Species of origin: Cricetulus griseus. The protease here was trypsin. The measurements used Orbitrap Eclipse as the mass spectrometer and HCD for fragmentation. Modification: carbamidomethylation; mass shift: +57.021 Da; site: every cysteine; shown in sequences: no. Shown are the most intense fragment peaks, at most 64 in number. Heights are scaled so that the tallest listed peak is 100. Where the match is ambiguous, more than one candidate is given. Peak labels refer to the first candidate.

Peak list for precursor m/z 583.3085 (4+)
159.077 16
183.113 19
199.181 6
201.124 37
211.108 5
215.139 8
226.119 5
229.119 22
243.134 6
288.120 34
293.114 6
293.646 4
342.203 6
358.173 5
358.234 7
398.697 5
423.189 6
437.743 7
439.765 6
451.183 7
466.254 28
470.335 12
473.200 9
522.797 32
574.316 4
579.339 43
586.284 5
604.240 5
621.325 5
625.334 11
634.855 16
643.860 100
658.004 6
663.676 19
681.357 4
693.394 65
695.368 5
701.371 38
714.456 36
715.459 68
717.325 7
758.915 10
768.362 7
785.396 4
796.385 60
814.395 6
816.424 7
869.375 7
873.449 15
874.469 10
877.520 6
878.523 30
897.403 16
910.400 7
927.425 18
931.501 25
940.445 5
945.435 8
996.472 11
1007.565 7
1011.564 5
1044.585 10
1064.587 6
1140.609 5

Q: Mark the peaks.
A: y5 at 621.33; y7^2 +PR at 437.74; y8 +G at 931.50; y8^2 at 466.25; y9 +L at 1044.59; y9^2 at 522.80; y10^2 +L at 579.34; y11^2 +E at 643.86; y12^2 +V at 693.39; y13^2 +M at 758.92; y14^2 +D at 816.42; y15^2 +N at 873.45; y16^3 +K at 625.33; y17^3 +D at 663.68; y18^3 +L at 701.37; b2 +EV at 229.12; b3 +L at 342.20; b7 at 814.40; b8 +M at 945.44; y11-18^2 at 634.86; b2-18 at 211.11; b6-18 at 681.36; b7-18 at 796.39; b7-18^2 at 398.70; b8-18 at 927.43; a2 at 201.12; internal EL-28 at 215.14; internal EL at 243.13; internal DKN at 358.17; internal DKND at 473.20

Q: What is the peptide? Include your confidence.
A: EVLDKNDMVELLGPRPFTEK
Est. probability: 0.99
Probable second peptide in the scan: TGEYPFPLIK (2+, m/z 582.82): b2 at 159.08; b3 at 288.12; b4 at 451.18; y4 at 470.34; y6 at 714.46; y7 at 877.52